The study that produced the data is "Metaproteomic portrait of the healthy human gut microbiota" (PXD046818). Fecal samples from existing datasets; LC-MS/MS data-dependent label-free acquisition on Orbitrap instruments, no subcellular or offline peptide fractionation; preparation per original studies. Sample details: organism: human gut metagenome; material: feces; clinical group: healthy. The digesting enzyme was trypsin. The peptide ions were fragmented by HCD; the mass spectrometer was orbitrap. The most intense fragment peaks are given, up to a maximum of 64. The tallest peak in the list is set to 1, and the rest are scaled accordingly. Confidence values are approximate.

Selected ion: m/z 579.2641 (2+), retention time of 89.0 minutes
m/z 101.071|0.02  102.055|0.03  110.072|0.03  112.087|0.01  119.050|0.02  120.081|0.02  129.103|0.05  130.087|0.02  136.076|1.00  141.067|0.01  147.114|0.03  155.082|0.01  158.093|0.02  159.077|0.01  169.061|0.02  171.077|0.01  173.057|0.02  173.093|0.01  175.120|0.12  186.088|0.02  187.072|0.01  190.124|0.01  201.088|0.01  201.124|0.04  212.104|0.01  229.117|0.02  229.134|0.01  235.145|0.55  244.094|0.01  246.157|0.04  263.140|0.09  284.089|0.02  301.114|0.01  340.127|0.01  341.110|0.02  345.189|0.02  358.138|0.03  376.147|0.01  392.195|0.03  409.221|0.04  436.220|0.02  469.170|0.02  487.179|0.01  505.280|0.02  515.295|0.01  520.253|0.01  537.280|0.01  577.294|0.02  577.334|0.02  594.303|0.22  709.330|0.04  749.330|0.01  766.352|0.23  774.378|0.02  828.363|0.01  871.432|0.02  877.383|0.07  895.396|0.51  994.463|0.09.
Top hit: YVEGDGQYAR
Assignment confidence: secure, 99%
PTMs: none; Molecular formula: C50H72N14O18; Theoretical neutral mass: 1156.5149 Da; Error: -1.1 ppm; Explained intensity: 85%; Cleavages seen: 9 of 9; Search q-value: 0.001; Specificity: one end was not made by the enzyme; Residues whose order the peaks leave open: none
Interpreted peaks:
m/z 101.071|0.02[Q immonium]  102.055|0.03[E immonium]  110.072|0.03[none]  112.087|0.01[R-17 immonium]  119.050|0.02[none]  120.081|0.02[none]  129.103|0.05[none]  130.087|0.02[none]  136.076|1.00[Y immonium]  141.067|0.01[none]  147.114|0.03[none]  155.082|0.01[none]  158.093|0.02[y1-17]  159.077|0.01[int(EG-28)]  169.061|0.02[int(EG-18)]  171.077|0.01[none]  173.057|0.02[int(GD)]  173.093|0.01[none]  175.120|0.12[y1]  186.088|0.02[int(GQ)]  187.072|0.01[int(EG)]  190.124|0.01[none]  201.088|0.01[none]  201.124|0.04[none]  212.104|0.01[none]  229.117|0.02[none]  229.134|0.01[y2-17]  235.145|0.55[a2]  244.094|0.01[none]  246.157|0.04[y2]  263.140|0.09[b2]  284.089|0.02[none]  301.114|0.01[int(DGQ)]  340.127|0.01[none]  341.110|0.02[none]  345.189|0.02[none]  358.138|0.03[int(GDGQ)]  376.147|0.01[none]  392.195|0.03[y3-17]  409.221|0.04[y3]  436.220|0.02[none]  469.170|0.02[none]  487.179|0.01[none]  505.280|0.02[none]  515.295|0.01[none]  520.253|0.01[y4-17]  537.280|0.01[y4]  577.294|0.02[none]  577.334|0.02[none]  594.303|0.22[y5]  709.330|0.04[y6]  749.330|0.01[y7-17]  766.352|0.23[y7]  774.378|0.02[none]  828.363|0.01[none]  871.432|0.02[none]  877.383|0.07[y8-18]  895.396|0.51[y8]  994.463|0.09[y9].